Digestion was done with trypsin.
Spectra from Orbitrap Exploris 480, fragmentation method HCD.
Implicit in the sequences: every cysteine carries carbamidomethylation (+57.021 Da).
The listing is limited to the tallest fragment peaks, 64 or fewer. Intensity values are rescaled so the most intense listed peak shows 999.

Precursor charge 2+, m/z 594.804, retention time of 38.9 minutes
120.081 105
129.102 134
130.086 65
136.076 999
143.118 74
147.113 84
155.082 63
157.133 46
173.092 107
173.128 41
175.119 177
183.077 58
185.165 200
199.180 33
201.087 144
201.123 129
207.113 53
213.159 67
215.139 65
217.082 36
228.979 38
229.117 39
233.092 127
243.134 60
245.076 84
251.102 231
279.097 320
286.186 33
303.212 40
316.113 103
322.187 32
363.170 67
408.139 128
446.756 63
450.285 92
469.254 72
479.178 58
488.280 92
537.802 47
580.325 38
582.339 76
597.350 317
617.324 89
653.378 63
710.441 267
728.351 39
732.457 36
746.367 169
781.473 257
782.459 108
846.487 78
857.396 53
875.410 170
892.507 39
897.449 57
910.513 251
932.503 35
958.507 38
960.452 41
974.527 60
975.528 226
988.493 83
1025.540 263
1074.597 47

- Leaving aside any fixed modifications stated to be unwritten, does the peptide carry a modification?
  No modification to report.

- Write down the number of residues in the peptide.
  A total of 9 residues.

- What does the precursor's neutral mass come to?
  1187.593 Da = 2 × (m/z − 1.00728).

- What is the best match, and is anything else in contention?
  YDEALFFRK
Confidence: 99%
Could also be: none in contention

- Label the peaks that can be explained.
  120.081  imm(F)
129.102  y1-H2O+
130.086  y1-NH3+
136.076  imm(Y)
147.113  y1+
173.092  int EA-CO
183.077  int EA-H2O
201.087  int EA
217.082  int DE-CO
245.076  int DE
251.102  a2+
279.097  b2+
286.186  y2-NH3+
303.212  y2+
316.113  int DEA
408.139  b3+
446.756  y7-H2O++
450.285  y3+
479.178  b4+
580.325  y4-NH3+
597.350  y4+
710.441  y5+
781.473  y6+
892.507  y7-H2O+
910.513  y7+
1025.540  y8+

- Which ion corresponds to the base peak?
  m/z 136.076 is due to imm(Y), that is, the immonium ion of tyrosine.